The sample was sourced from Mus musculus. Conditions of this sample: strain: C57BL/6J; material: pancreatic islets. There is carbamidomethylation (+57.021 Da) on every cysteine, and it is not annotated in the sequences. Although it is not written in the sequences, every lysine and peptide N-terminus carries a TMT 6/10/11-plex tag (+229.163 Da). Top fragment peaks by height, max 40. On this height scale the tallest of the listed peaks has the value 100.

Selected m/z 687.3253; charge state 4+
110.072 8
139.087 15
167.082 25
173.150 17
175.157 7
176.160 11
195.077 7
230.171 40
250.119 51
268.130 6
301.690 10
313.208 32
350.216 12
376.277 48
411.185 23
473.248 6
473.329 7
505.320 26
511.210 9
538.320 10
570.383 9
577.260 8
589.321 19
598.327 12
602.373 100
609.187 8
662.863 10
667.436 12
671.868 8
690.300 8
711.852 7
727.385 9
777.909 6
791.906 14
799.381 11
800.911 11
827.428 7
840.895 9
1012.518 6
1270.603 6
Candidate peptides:
#1 T(+79.97)PSPKEEDEEAES(+79.97)PPEK	confident, 98%
Modifications: phosphorylation on T1 and phosphorylation on S13 | Monoisotopic mass: 2745.2644 Da | Precursor error: +2.8 ppm | Matched intensity: 50% | Bond coverage: 7 of 16 | Taxon: Mus musculus | Residues the ladder does not order: P2-D8, A11-S13
Fragment annotation:
376.28 y1
505.32 y2
602.37 y3
301.69 y3^2
350.22 y4^2
411.19 b1
711.85 b8^2
840.90 b10^2
577.26 b3-H2O
662.86 b8-H3PO4^2
727.39 b9-H3PO4^2
791.91 b10-H3PO4^2
827.43 b11-H3PO4^2
230.17 intact tag